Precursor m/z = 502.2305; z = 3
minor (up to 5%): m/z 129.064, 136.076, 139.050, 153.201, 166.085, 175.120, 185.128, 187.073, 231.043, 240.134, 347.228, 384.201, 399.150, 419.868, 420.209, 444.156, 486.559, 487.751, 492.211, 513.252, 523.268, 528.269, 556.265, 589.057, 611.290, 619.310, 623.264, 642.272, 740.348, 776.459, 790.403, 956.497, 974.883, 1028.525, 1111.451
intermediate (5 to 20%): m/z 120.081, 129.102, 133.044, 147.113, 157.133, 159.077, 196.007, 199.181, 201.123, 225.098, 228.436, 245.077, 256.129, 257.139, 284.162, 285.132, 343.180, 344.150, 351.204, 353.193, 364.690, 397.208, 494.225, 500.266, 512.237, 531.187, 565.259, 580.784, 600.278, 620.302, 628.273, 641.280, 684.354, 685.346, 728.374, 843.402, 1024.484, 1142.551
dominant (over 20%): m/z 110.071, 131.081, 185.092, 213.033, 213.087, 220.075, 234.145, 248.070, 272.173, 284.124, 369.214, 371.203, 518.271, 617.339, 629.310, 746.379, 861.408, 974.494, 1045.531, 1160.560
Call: SC(cam)PDAIDEVFHSK [0.99]
Mods: carbamidomethylation on C2 | Calculated monoisotopic mass: 1503.6664 Da | Bond coverage: 11 of 12 | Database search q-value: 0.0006
Matched peaks: 110.071 [imm(H)], 120.081 [imm(F)], 129.102 [y1-H2O], 133.044 [imm(C(cam))], 147.113 [y1], 157.133 [internal AI-CO], 159.077 [internal DA-CO], 185.092 [internal PD-CO], 185.128 [internal AI], 187.073 [internal DA], 213.087 [internal PD], 220.075 [a2], 225.098 [internal HS], 234.145 [y2], 245.077 [internal DE], 248.070 [b2], 284.124 [internal PDA], 353.193 [y3-H2O], 364.690 [y6-H2O++], 371.203 [y3], 384.201 [internal VFH], 397.208 [internal PDAI], 444.156 [internal C(cam)PDA], 487.751 [y8++], 500.266 [y4-H2O], 512.237 [internal PDAID], 518.271 [y4], 523.268 [y9++], 531.187 [b5], 580.784 [y10++], 617.339 [y5], 620.302 [y11-H2O++], 629.310 [y11++], 641.280 [internal PDAIDE], 728.374 [y6-H2O], 746.379 [y6], 843.402 [y7-H2O], 861.408 [y7], 974.494 [y8], 1045.531 [y9], 1142.551 [y10-H2O], 1160.560 [y10]

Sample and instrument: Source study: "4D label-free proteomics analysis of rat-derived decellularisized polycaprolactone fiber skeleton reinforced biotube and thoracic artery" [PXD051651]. Origin (species): Rattus norvegicus. The study profiles the proteins in two decellularized rat-derived scaffolds to judge their capacity to induce vascular regeneration as vascular grafts. It compares a decellularized polycaprolactone fiber skeleton reinforced biotube with decellularized thoracic artery using label-free proteomics. Experimental condition: material: decellularized polycaprolactone fiber reinforced biotube. The protein sample was treated with trypsin for digestion. Instrument: Orbitrap Fusion; fragmentation: HCD.